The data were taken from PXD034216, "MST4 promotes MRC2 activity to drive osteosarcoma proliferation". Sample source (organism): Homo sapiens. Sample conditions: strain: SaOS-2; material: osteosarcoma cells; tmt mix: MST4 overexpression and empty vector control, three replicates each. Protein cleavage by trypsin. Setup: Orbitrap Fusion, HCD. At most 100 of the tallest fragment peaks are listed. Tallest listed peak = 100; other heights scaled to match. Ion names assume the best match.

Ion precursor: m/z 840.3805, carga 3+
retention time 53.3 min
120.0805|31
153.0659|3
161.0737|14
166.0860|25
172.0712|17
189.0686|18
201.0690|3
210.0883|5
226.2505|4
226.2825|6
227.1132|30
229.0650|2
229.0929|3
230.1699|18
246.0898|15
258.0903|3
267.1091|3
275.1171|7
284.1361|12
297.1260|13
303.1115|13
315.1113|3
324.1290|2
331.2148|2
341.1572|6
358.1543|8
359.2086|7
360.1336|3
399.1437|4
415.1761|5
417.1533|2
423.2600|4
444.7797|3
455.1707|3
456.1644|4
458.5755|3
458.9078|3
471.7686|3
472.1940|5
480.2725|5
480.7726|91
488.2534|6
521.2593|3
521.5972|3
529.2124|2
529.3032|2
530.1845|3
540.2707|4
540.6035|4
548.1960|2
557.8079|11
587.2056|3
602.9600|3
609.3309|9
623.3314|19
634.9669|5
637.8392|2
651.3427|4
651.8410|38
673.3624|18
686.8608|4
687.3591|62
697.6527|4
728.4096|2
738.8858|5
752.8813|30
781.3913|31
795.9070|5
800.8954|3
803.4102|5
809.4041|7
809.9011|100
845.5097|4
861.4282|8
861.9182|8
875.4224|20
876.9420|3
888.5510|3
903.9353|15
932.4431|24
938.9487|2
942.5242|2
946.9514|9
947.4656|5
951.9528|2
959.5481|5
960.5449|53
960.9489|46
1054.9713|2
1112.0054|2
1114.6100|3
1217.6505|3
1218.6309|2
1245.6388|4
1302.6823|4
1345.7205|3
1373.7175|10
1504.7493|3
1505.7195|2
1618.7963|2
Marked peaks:
166.0860,y_1 +F
297.1260,y_2 +M
359.2086,b_1 +[TMT6plex]-E
488.2534,b_2 +E
845.5097,b_3 +K[TMT6plex]
423.2600,b_3 2+
960.5449,b_4 +D
480.7726,b_4 2+
529.3032,b_5 2+ +P
1114.6100,b_6 +G
557.8079,b_6 2+
1245.6388,b_7 +M
623.3314,b_7 2+
1302.6823,b_8 +G
651.8410,b_8 2+
1373.7175,b_9 +A
687.3591,b_9 2+
1504.7493,b_10 +M
752.8813,b_10 2+
781.3913,b_11 2+ +G
1618.7963,b_12 +G
809.9011,b_12 2+
875.4224,b_13 2+ +M
903.9353,b_14 2+ +G
932.4431,b_15 2+ +G
960.9489,b_16 2+ +G
1054.9713,b_18 2+ +MG
1112.0054,b_20 2+ +GG
942.5242,b_4-H2O
471.7686,b_4-H2O 2+
800.8954,b_12-H2O 2+
951.9528,b_16-H2O 2+
331.2148,a_1
1217.6505,a_7
1345.7205,a_9
161.0737,internal GM-CO
172.0712,internal GGG
189.0686,internal GM
246.0898,internal GMG
303.1115,internal GGMG
120.0805,imm F
230.1699,tag ion
ID: [TMT6plex]-EEK[TMT6plex]DPGMGAMGGMGGGMGGGMF (very strong)
Modifications: a TMT 6/10/11-plex tag on the N-terminus and a TMT 6/10/11-plex tag on K3
Elemental formula: C98[13C]8H169N25[15N]2O33S5
Monoisotopic mass: 2518.1189 Da
Precursor error: +0.3 ppm
Explained intensity: 73%
Cleavages seen: 19 of 21
Source protein: 60 kDa heat shock protein, mitochondrial (HSPD1, P10809)
Organism: Homo sapiens
Measured neutral mass: 2518.120 Da